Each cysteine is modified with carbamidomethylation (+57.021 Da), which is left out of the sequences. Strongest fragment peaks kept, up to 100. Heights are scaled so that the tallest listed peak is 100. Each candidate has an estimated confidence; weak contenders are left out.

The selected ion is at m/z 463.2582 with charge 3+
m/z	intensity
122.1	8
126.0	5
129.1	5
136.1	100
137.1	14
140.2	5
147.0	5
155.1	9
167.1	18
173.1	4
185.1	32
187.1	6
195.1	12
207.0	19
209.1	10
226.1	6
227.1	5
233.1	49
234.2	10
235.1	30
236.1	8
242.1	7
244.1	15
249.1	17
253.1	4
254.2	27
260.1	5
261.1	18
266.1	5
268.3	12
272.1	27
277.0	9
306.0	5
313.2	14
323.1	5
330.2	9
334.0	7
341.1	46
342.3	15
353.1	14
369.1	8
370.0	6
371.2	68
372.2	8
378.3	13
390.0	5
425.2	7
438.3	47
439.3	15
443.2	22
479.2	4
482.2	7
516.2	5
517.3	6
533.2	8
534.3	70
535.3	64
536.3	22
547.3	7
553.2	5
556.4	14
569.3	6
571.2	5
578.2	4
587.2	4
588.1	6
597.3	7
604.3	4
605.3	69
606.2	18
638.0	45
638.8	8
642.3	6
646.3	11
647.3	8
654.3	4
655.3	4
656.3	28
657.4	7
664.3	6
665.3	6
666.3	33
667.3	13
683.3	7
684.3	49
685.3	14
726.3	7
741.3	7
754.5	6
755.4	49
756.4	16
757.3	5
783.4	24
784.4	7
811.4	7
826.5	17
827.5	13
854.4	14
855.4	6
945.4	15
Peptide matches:
1. LYR[+10.0083]PGSVAYVSR[+10.0083] [0.99]
Modified residues: a heavy SILAC label on R3 and a heavy SILAC label on R12
Chemical formula: C50[13C]12H98N10[15N]8O17
Precursor mass error: +0.4 ppm
Share of listed intensity explained: 47%
Bond coverage: 10 of 11
Species: Homo sapiens
Observed mass: 1386.753 Da
Fragment annotation: y1+ = 185.1, y2+ = 272.1, y3+ = 371.2, y4+ = 534.3, y5+ = 605.3, y9+ = 945.4, y10++ = 556.4, y11++ = 638.0, b2+ = 277.0, b3+ = 443.2, b5+ = 597.3, b6+ = 684.3, b7+ = 783.4, b8+ = 854.4, y1-H2O+ = 167.1, y2-H2O+ = 254.2, y4-H2O+ = 516.2, b6-H2O+ = 666.3, a2+ = 249.1, y3-H2O+ or y6++ = 353.1, imm Y = 136.1, y3+ isotope = 372.2, y5+ isotope = 606.2, b6-H2O+ isotope = 667.3, b6+ isotope = 685.3, b7+ isotope = 784.4, b8+ isotope = 855.4

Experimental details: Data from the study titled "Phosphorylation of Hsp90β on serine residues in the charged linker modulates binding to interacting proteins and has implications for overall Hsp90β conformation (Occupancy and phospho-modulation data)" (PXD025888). The sample under study is from Homo sapiens. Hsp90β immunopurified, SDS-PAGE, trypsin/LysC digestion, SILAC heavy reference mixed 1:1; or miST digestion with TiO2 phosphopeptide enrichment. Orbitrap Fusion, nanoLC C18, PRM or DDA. Measured on Orbitrap Fusion. Fragment tolerance: 0.5 m/z.